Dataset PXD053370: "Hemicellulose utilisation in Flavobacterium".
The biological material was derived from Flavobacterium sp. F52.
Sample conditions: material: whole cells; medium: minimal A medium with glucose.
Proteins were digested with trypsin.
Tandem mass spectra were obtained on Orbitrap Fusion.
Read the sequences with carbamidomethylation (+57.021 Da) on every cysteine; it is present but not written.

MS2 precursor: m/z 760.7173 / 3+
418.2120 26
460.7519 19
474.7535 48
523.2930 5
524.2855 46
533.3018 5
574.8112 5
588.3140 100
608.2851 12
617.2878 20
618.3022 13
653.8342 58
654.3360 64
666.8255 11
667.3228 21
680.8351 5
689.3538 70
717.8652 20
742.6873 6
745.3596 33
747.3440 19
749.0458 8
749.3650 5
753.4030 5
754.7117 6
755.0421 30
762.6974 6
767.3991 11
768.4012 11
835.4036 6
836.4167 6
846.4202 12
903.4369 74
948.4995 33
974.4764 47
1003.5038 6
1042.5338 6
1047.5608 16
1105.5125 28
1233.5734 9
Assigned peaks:
mz,ion
618.3022,y(5)
747.3440,y(6) +E
846.4202,y(7) +V
903.4369,y(8) +G
974.4764,y(9) +A
1105.5125,y(10) +M
1233.5734,y(11) +Q
617.2878,y(11)(2+)
666.8255,y(12)(2+) +V
835.4036,b(8)
418.2120,b(8)(2+)
948.4995,b(9) +I
474.7535,b(9)(2+)
1047.5608,b(10) +V
524.2855,b(10)(2+)
588.3140,b(11)(2+) +Q
653.8342,b(12)(2+) +M
689.3538,b(13)(2+) +A
717.8652,b(14)(2+) +G
767.3991,b(15)(2+) +V
608.2851,y(11)-H2O(2+)
680.8351,b(13)-NH3(2+)
754.7117,precursor-H2O(3+)
755.0421,precursor-NH3(3+)
654.3360,b(12)(2+) isotope
Possible sequences:
  GRLHANEGIVQMAGVEDNLEK, probability 90%
Mods: none
Elemental formula: C95H158N30O33S
Calculated mass: 2279.1328 Da
Matched intensity: 84%
Backbone bonds with an ion: 9 of 20
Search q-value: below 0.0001